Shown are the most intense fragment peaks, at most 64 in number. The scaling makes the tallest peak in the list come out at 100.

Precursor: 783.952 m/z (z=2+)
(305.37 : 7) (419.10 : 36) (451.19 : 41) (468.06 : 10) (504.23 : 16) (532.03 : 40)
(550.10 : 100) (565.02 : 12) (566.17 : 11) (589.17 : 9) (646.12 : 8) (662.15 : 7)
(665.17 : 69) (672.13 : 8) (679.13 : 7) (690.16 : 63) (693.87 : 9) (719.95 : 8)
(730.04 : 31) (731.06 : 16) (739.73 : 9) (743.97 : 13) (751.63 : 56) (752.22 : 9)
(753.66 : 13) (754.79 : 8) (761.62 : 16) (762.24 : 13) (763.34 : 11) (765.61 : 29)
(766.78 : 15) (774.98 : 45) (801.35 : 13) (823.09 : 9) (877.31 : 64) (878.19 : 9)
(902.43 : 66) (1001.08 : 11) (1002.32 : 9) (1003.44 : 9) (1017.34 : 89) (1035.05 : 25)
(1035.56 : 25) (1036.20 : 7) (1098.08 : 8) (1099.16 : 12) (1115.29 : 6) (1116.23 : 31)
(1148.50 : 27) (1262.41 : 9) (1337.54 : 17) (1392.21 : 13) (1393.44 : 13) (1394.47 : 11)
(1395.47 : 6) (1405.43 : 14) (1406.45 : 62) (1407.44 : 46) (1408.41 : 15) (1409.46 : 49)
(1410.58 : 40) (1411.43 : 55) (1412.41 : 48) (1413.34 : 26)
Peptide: (tmtpro)-NIGTPDDVK(tmtpro) (99%)
Chemical formula: C56[13C]14H117N13[15N]4O22
Calculated monoisotopic mass: 1565.8910 Da
Intensity explained: 48%
Neutral mass: 1565.889 Da
Order not shown by the fragments: P5-D6
Assignments:
419.10	b1
451.19	y1
504.23	a2
532.03	b2
550.10	y2
589.17	b3
662.15	a4
665.17	y3
672.13	b4-H2O
690.16	b4
762.24	y4-H2O
774.98	p-H2O++
877.31	y5
878.19	y5 isotope
902.43	b6
1017.34	b7
1035.56	y7
1116.23	b8
1148.50	y8

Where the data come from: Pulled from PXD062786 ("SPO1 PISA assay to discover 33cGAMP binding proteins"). Sample species: Bacillus phage SPO1. Experimental condition: material: phage-infected cell lysate; extract: soluble protein after heat treatment (PISA); multiplexed conditions: buffer control, 3′3′-cGAMP 200 µM, 3′3′-cGG 200 µM; heat gradient 48–58 °C. The digesting enzyme was trypsin. Fragment spectra were generated by CID and measured on Orbitrap Eclipse. Fragment m/z values are accurate only to about 0.5.